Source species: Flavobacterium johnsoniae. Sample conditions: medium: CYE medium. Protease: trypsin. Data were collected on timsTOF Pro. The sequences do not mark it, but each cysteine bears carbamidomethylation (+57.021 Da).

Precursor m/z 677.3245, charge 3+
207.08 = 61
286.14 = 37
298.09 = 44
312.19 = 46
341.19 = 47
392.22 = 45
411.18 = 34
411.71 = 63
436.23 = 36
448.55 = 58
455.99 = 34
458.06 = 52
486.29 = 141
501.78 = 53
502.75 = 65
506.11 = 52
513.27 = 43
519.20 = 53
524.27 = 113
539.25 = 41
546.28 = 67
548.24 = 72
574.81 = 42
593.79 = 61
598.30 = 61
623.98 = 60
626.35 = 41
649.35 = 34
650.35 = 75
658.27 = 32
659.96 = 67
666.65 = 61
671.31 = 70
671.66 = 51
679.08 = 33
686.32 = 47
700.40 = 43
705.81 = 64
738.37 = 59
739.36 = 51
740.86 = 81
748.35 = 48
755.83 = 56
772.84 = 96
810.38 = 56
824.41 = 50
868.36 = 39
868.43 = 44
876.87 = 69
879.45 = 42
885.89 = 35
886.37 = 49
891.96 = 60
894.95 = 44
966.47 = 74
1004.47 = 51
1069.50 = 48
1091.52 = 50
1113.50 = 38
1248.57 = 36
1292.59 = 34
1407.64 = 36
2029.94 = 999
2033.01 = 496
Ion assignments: 486.29 is y4, 649.35 is y5 +Y, 1004.47 is y8 +SMH, 502.75 is y8^2+, 1091.52 is y9 +S, 1292.59 is y11 +NS, 1407.64 is y12 +D, 810.38 is y14^2+ +IV, 623.98 is y16^3+ +HL, 298.09 is b2 +CH, 411.18 is b3 +L, 524.27 is b4 +I, 738.37 is b6 +VD, 1113.50 is b10, 772.84 is b13^2+ +MHY, 885.89 is b15^2+ +PE, 548.24 is b10-H2O^2+, 876.87 is b15-H2O^2+, 671.31 is parent-H2O^3+, 671.66 is parent-NH3^3+, 2029.94 is parent
Rank 1: CHLIVDNSSSMHYPELK (very high)
Elemental formula: C87H136N24O28S2 | Error: +5.9 ppm | Share of listed intensity explained: 46% | Cleavages seen: 12 of 16 | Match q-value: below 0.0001 | Order not shown by the fragments: N7-S8, M11-H12, P14-E15, L16-K17